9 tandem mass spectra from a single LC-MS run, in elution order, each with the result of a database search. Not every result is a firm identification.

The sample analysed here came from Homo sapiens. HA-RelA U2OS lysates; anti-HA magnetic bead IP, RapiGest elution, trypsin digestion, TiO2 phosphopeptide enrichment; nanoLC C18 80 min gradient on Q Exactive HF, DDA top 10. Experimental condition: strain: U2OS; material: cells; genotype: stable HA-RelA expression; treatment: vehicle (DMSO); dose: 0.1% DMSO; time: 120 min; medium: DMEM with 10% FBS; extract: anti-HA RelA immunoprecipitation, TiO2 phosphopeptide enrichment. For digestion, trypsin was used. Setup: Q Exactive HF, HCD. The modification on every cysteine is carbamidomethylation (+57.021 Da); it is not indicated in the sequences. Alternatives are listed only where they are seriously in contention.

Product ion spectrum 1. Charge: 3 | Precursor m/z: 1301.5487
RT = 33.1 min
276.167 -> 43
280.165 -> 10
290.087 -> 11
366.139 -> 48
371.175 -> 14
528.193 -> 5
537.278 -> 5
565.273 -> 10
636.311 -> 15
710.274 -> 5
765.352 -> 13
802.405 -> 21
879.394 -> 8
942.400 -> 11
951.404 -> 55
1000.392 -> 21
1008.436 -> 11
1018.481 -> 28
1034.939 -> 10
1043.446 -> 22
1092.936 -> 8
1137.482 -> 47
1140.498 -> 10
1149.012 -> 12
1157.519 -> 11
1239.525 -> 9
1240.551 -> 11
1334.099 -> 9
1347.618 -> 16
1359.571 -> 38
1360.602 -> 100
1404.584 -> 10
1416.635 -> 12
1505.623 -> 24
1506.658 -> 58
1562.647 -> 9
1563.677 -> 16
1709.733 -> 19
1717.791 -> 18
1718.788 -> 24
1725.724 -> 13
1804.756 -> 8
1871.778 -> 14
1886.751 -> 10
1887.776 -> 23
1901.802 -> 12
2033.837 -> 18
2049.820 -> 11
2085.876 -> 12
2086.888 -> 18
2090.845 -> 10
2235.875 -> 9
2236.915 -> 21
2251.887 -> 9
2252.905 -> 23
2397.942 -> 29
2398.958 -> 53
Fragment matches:
y2 +TR: 276.167
y7: 802.405
y9 +SE: 1018.481
y18 2+: 1000.392
b6: 565.273
b7 +A: 636.311
b8 +E: 765.352
b9 +N: 879.394
b10 +E: 1008.436
b11 +E: 1137.482
b13 +PL: 1347.618
b16 +CPL: 1717.791
y13-H3PO4: 1404.584
y17-H3PO4: 1804.756
y18-H3PO4: 1901.802
y18-H3PO4 2+: 951.404
y20-H3PO4: 2085.876
y20-H3PO4 2+: 1043.446
a6: 537.278
PLC internal: 371.175
b16 13C: 1718.788
y20-H3PO4 13C: 2086.888
Potential peptides:
1. AGADIHAENEEPLCPLPSPPTSDSDS[Phospho]DSEGPEKDTR at M+2 (prob. 45%)
2. AGADIHAENEEPLCPLPSPPTSDS[Phospho]DSDSEGPEKDTR at M+2 (prob. 35%)

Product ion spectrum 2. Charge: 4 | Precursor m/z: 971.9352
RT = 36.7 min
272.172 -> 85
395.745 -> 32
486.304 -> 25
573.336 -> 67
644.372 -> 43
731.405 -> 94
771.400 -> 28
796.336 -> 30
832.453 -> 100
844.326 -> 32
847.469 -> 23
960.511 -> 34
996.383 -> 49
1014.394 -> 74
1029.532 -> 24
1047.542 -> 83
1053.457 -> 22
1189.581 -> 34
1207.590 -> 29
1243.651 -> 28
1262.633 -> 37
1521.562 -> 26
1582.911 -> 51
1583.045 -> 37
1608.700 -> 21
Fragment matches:
y2 +PR: 272.172
y4 +TL: 486.304
y5 +S: 573.336
y6 +A: 644.372
y7 +S: 731.405
y8 +T: 832.453
y9 +Q: 960.511
y10 +S: 1047.542
y12 +SQ: 1262.633
b8: 844.326
b14: 1521.562
y10-H2O: 1029.532
b10-H3PO4: 1014.394
Potential peptides:
1. GSVSHSECST[Phospho]PPQSPLNIDTLSSCSQSQTSASTLPR at M+1 (prob. 40%)
2. GSVSHSECS[Phospho]TPPQSPLNIDTLSSCSQSQTSASTLPR at M+1 (prob. 25%)
3. GSVSHSECSTPPQS[Phospho]PLNIDTLSSCSQSQTSASTLPR at M+1 (prob. 15%)

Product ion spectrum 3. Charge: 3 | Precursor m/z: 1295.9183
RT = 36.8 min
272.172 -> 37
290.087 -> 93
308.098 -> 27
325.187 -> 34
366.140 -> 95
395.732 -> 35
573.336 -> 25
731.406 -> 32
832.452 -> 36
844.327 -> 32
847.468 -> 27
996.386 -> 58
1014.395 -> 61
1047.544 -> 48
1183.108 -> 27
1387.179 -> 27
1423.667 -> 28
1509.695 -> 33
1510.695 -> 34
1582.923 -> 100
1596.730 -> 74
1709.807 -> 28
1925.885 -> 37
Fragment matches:
y2 +PR: 272.172
y5 +STL: 573.336
y7 +SA: 731.406
y8 +T: 832.452
y10 +SQ: 1047.544
y14: 1509.695
y15 +S: 1596.730
y16 +L: 1709.807
y18 +DT: 1925.885
b8: 844.327
b10-H2O: 1014.395
PLN internal: 325.187
y14 13C: 1510.695
Potential peptides:
1. GSVSHSECSTPPQS[Phospho]PLNIDTLSSCSQSQTSASTLPR at M+2 (prob. 40%)
2. GSVSHSECST[Phospho]PPQSPLNIDTLSSCSQSQTSASTLPR at M+2 (prob. 30%)
3. GSVSHSECS[Phospho]TPPQSPLNIDTLSSCSQSQTSASTLPR at M+2 (prob. 15%)

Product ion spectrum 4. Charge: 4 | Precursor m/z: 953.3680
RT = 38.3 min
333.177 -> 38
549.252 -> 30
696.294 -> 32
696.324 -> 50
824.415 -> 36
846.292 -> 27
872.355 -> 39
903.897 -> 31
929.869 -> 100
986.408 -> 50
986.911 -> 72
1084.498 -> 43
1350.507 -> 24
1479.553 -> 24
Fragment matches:
y3 +ADK: 333.177
y5 +TD: 549.252
y6 +F: 696.324
y7 +K: 824.415
y9 +ME: 1084.498
y15 2+: 872.355
y16 2+ +D: 929.869
y17 2+ +I: 986.408
b6: 696.294
b14 2+: 846.292
b12-H3PO4: 1350.507
b13-H3PO4: 1479.553
y17 2+ 13C: 986.911
Potential peptides:
1. SQLDDHPES[Phospho]DDEENFIDANDDEDMEKFTDADK at M+1 (prob. 85%)

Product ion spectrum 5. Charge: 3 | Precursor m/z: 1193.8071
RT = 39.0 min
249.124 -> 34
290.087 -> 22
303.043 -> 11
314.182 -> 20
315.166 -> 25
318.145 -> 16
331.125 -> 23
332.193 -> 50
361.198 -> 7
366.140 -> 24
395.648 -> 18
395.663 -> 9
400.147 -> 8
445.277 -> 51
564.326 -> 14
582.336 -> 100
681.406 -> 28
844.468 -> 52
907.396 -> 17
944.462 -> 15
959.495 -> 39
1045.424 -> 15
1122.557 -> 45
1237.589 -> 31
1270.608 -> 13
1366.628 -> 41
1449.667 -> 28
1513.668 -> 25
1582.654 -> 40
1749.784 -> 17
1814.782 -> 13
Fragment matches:
y3 +QGK: 332.193
y4 +L: 445.277
y5 +H: 582.336
y6 +V: 681.406
y7 +Y: 844.468
y8 +D: 959.495
y9 +Y: 1122.557
y10 +D: 1237.589
y11 +E: 1366.628
y12 +M[Oxidation]: 1513.668
y15 2+ +GGW: 907.396
b2 +FT: 249.124
y3-H2O: 314.182
y3-NH3: 315.166
y12-CH4SO: 1449.667
y15-CH4SO: 1749.784
b3-H2O: 318.145
b10-H3PO4: 1045.424
SQD internal: 331.125
Potential peptides:
1. FTSQDS[Phospho]PDGQYENSEGGWM[Oxidation]EDYDYVHLQGK at M+1 (prob. 65%)
2. FTS[Phospho]QDSPDGQYENSEGGWM[Oxidation]EDYDYVHLQGK at M+1 (prob. 15%)
3. FTSQDSPDGQYENS[Phospho]EGGWM[Oxidation]EDYDYVHLQGK at M+1 (prob. 5%)

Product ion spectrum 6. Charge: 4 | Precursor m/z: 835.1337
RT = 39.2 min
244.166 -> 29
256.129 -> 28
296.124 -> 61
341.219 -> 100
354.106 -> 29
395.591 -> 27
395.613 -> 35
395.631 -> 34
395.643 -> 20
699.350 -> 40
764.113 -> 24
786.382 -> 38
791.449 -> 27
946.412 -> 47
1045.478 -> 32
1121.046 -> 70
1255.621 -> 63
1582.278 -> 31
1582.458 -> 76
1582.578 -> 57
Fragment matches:
y2 +PK: 244.166
y3 +P: 341.219
y6 +PCT: 699.350
y7 +S: 786.382
y8 +C: 946.412
y9 +V: 1045.478
y11 +PI: 1255.621
b3 +SVS[Phospho]: 354.106
b3-H3PO4: 256.129
Potential peptides:
1. SVS[Phospho]PESNDSISEELNHFKPIVCSPCTPPK at M+2 (prob. 65%)
2. S[Phospho]VSPESNDSISEELNHFKPIVCSPCTPPK at M+2 (prob. 15%)
3. S[Phospho]VSPESNDSISEELN[Deamidated]HFKPIVCSPCTPPK at M+1 (prob. 5%)

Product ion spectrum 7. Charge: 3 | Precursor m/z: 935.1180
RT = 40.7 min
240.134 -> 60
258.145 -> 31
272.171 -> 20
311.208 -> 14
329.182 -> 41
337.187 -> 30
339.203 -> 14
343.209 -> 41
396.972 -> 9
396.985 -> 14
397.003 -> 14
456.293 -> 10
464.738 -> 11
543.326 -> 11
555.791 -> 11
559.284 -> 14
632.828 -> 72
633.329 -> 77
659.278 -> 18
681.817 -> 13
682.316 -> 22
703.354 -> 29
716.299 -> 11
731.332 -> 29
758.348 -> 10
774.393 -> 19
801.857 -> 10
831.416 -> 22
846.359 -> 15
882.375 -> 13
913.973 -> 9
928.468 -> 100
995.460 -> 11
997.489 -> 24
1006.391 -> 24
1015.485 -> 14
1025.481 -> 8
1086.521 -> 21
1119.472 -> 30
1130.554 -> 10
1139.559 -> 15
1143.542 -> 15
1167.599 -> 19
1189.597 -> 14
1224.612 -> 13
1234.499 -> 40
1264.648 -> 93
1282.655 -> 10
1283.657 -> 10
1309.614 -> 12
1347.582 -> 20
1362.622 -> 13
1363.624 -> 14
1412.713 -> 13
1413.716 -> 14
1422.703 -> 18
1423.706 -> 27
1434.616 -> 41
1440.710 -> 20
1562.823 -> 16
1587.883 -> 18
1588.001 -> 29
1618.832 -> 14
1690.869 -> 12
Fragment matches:
y3 +PAR: 343.209
y4 +L: 456.293
y5 +S: 543.326
y6 +C: 703.354
y7 +A: 774.393
y8 +G: 831.416
y9 +P: 928.468
y9 2+: 464.738
y13: 1362.622
y13 2+: 681.817
b3 +ASV: 258.145
b4 +A: 329.182
b10: 1015.485
b11 +A: 1086.521
b12 +G: 1143.542
b15 +PSL: 1440.710
y11-H3PO4 2+: 555.791
y12-H3PO4: 1167.599
y13-H3PO4: 1264.648
y13-H3PO4 2+: 632.828
y17-H3PO4: 1618.832
y19-H3PO4 2+: 913.973
b3-H2O: 240.134
b14-H2O: 1309.614
b15-H2O: 1422.703
a15: 1412.713
y13-H3PO4 2+ 13C: 633.329
y13 2+ 13C: 682.316
y13 13C: 1363.624
a15 13C: 1413.716
b15-H2O 13C: 1423.706
Potential peptides:
1. ASVAVSSFEHAGPSLPGLS[Phospho]PGACSLPAR at M+1 (prob. 99%)

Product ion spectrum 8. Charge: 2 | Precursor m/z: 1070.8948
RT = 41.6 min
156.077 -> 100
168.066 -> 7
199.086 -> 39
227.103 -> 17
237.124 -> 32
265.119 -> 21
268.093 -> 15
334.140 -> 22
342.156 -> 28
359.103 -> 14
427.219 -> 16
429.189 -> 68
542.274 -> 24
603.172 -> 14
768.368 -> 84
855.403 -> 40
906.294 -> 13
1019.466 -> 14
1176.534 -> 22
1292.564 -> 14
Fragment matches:
y1 +H: 156.077
y2 +W: 342.156
y3 +S: 429.189
y4 +I: 542.274
y6 +PE: 768.368
y7 +S: 855.403
y10 +GTY: 1176.534
b2 +TY: 265.119
b3-H3PO4: 334.140
a2: 237.124
PE internal: 227.103
SPEI internal: 427.219
Potential peptides:
1. TYS[Phospho]ECEDGTYSPEISWH (prob. 95%)

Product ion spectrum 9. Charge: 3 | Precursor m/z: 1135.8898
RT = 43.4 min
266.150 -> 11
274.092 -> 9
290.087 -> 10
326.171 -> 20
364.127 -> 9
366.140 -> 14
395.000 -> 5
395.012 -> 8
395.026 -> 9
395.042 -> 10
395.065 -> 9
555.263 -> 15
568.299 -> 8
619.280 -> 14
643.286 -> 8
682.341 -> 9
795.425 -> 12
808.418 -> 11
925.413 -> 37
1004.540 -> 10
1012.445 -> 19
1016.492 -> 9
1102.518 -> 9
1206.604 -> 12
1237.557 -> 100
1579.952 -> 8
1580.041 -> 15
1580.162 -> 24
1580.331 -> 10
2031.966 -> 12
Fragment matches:
y4: 555.263
y8: 925.413
y9 +S: 1012.445
y11 +PQ: 1237.557
y11 2+: 619.280
y18: 2031.966
y18 2+: 1016.492
PVE internal: 326.171
PVS[Phospho] internal: 364.127
PVEIE internal: 568.299
PVEIEN internal: 682.341
Potential peptides:
1. SALPVS[Phospho]PSISSAPVPVEIENLPQSPGTDQHDR at M+1 (prob. 30%)
2. SALPVSPSISS[Phospho]APVPVEIENLPQSPGTDQHDR at M+1 (prob. 10%)
3. SALPVSPS[Phospho]ISSAPVPVEIENLPQSPGTDQHDR at M+1 (prob. 5%)
4. SALPVSPSIS[Phospho]SAPVPVEIENLPQSPGTDQHDR at M+1 (prob. 5%)